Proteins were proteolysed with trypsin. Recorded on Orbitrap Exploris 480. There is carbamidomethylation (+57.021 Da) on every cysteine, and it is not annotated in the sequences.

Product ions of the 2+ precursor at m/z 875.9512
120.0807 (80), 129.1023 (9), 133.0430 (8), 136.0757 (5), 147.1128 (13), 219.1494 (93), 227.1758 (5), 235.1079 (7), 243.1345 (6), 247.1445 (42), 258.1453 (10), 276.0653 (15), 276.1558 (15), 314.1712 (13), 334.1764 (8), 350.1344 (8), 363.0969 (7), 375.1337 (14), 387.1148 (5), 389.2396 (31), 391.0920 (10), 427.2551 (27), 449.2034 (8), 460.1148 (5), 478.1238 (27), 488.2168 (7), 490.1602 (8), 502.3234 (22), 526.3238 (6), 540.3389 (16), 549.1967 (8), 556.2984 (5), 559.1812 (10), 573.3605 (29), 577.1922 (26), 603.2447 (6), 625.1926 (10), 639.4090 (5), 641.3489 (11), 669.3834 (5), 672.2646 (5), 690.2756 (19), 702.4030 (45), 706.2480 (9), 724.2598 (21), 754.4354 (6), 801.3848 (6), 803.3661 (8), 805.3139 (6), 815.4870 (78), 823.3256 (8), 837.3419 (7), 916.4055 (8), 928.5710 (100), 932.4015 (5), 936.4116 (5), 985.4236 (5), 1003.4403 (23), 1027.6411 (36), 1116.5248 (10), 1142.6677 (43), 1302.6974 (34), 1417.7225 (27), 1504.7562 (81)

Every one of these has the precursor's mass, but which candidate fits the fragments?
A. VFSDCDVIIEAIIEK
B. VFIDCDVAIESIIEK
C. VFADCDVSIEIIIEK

Option A. Totals of matched b and y ions: 19 for A, 6 for B and 6 for C.

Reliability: almost certain, 99%
Peak annotations: y(8) at 928.5710; a(2) at 219.1494; y(13) at 1504.7562; immonium F at 120.0807; y(7) at 815.4870; y(6) at 702.4030; y(10) at 1142.6677; b(2) at 247.1445; y(9) at 1027.6411; y(11) at 1302.6974; y(3) at 389.2396; y(5) at 573.3605; y(12) at 1417.7225; int IIEA at 427.2551; int SDCD at 478.1238; y(4) at 502.3234; b(6) at 724.2598; y(2) at 276.1558; int DC at 276.0653; int CDV at 375.1337; int IEA at 314.1712; y(1) at 147.1128; int DCD at 391.0920; y(2)-H2O at 258.1453; b(6)-H2O at 706.2480; y(1)-H2O at 129.1023; immonium C(cam) at 133.0430; int FSD at 350.1344; b(4) at 449.2034; int DCDV at 490.1602; b(3) at 334.1764; b(7) at 823.3256; int SDC at 363.0969; int FS at 235.1079; int CDVI at 488.2168; int IE at 243.1345; b(7)-H2O at 805.3139; b(8) at 936.4116; int II at 227.1758